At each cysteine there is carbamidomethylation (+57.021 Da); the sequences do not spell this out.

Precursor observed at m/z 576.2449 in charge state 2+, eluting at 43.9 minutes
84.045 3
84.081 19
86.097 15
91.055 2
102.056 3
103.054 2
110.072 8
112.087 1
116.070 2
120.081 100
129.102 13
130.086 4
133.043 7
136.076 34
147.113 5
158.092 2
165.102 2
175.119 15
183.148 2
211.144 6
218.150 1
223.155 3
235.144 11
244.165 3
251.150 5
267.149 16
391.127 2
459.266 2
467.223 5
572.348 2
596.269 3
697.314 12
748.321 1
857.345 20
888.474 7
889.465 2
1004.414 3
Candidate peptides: {"FFCTEYER": "99%"}
Modifications: only the fixed ones
Calculated mass: 1150.4753 Da
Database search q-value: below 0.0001
Stretches of unproven order: Y6-E7
Interpreted peaks: y1 at 175.119, y3 at 467.223, y4 at 596.269, y5 at 697.314, y6 at 857.345, y7 at 1004.414, y1-NH3 at 158.092, a2 at 267.149, int CTE at 391.127, imm E-H2O at 84.045, imm E at 102.056, imm R-NH3 at 112.087, imm F at 120.081, imm C(cam) at 133.043, imm Y at 136.076

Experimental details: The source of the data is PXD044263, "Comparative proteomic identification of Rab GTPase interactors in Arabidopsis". Taxonomy: Arabidopsis thaliana. The sample: strain: Col-0; material: roots; treatment: naphthyl acetic acid; dose: 5 µM; time: 3 days after treatment (17 days growth); medium: 0.3x Murashige and Skoog, 1% sucrose, liquid; extract: anti-GFP co-immunoprecipitation of crosslinked microsomes. Peptides were produced with trypsin as the protease. Instrument for these spectra: Q Exactive.